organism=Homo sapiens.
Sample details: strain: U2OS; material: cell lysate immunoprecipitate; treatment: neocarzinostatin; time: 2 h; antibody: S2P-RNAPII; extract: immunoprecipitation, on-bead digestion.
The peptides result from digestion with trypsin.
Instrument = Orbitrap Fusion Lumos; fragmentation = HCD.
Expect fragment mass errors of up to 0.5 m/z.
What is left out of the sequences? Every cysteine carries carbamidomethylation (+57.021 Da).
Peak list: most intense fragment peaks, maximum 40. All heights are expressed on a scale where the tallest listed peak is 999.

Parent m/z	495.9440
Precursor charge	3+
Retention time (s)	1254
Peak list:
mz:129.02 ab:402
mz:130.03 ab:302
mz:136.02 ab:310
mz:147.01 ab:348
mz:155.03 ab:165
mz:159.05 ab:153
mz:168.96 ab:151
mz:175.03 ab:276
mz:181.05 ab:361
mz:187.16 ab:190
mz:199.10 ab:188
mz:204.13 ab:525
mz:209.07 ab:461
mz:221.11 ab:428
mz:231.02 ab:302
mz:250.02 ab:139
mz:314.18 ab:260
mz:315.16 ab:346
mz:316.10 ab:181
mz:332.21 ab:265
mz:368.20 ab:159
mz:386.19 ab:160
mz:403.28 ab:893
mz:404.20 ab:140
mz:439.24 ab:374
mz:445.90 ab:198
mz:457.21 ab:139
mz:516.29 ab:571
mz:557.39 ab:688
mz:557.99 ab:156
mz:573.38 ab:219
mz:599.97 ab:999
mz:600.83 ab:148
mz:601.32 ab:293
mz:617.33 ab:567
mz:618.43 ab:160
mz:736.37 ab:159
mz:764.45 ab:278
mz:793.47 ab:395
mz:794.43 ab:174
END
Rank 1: QQTNTLLNLVWR - tentative, 55%
Peaks accounted for:
159.05 → immonium W
175.03 → y1
457.21 → b8++ or y7++
573.38 → y4 or b5